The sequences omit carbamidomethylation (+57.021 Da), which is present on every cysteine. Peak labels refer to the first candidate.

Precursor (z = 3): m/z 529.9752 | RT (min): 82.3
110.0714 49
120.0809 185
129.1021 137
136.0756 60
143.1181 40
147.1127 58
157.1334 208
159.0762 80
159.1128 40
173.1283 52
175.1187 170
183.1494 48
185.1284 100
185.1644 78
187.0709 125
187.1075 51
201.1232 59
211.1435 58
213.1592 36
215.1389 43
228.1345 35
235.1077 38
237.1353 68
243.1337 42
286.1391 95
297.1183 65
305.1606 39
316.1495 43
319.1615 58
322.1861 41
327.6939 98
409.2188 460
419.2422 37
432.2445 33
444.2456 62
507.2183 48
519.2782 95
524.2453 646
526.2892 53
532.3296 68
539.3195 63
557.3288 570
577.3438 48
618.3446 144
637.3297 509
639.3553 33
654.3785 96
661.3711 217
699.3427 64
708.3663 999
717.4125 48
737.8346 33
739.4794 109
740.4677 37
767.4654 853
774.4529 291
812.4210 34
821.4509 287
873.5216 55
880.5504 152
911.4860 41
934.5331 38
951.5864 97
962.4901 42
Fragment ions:
120.0809: immonium F
157.1334: internal IA-CO
173.1283: internal LS-CO
175.1187: y1
183.1494: internal LP-CO
185.1284: internal IA
201.1232: internal LS
211.1435: internal LP
235.1077: internal SF
305.1606: y2-NH3
316.1495: internal LSD
322.1861: y2
327.6939: b6^2+
409.2188: y3
444.2456: b4
507.2183: y4-NH3
524.2453: y4
539.3195: b5-H2O
557.3288: b5
637.3297: y5
654.3785: b6
708.3663: y6
767.4654: b7
821.4509: y7
880.5504: b8
934.5331: y8
951.5864: b9
Peptide candidates:
#1 KLSDLPLIAIDSFR, probability 0.99
Modified residues: none
Precursor error: +0.4 ppm
Share of listed intensity explained: 70%
Backbone bonds with an ion: 10 of 13
Probable second peptide in the scan: DAVIELIMR (2+), giving b2 187.0709, b3 286.1391, y3 419.2422, y4 532.3296, y5 661.3711, y6 774.4529, y7 873.5216

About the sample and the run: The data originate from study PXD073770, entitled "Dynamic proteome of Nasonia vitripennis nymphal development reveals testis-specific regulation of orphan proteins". Species of origin: Nasonia vitripennis. The protein sample was treated with trypsin for digestion. The mass spectrometer was Q Exactive HF.